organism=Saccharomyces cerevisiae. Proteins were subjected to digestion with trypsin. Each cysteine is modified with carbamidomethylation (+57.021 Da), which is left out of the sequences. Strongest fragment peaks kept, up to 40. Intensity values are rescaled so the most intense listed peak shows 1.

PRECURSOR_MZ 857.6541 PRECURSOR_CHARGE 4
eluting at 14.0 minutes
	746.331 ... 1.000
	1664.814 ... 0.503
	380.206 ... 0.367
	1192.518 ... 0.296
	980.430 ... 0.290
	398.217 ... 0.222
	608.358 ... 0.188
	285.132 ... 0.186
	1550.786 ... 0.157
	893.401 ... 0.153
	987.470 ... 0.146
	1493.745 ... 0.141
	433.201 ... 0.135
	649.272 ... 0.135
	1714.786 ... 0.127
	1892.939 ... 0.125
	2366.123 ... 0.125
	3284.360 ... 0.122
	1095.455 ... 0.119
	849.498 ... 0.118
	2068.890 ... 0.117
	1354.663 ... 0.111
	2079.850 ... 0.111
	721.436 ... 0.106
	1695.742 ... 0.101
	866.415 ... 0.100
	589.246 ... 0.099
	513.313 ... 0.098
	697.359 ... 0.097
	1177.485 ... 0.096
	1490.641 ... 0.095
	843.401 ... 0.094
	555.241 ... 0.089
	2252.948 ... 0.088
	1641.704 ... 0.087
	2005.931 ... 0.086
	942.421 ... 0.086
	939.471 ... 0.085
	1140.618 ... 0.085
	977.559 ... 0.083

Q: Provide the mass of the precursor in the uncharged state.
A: 3426.587 Da, the result of (m/z minus 1.00728) times 4.

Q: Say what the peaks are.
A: {"y3+": 433.201, "y5+": 649.272, "y6+": 746.331, "y7+": 893.401, "y8+": 980.430, "y9+": 1095.455, "y10+": 1192.518, "b2+": 285.132, "b3+": 398.217, "b5+": 608.358, "b6+": 721.436, "b7+": 849.498, "b8+": 977.559, "b9+": 1140.618, "b12+": 1493.745, "b13+": 1550.786, "b14+": 1664.814, "b3-H2O+": 380.206}

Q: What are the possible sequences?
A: HFLPILQQYHDTGNINETNPDSFPTDEER
Match probability: 99%

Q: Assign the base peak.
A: m/z: 746.331 | Ion: y6+ | Description: the last 6 residues (PTDEER), charge 1+

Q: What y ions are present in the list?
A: y3, y5, y6, y7, y8, y9 and y10.

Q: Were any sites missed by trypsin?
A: The peptide contains none.

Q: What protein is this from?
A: Regulatory protein SWI6 (SWI6, P09959), residues 33 to 61.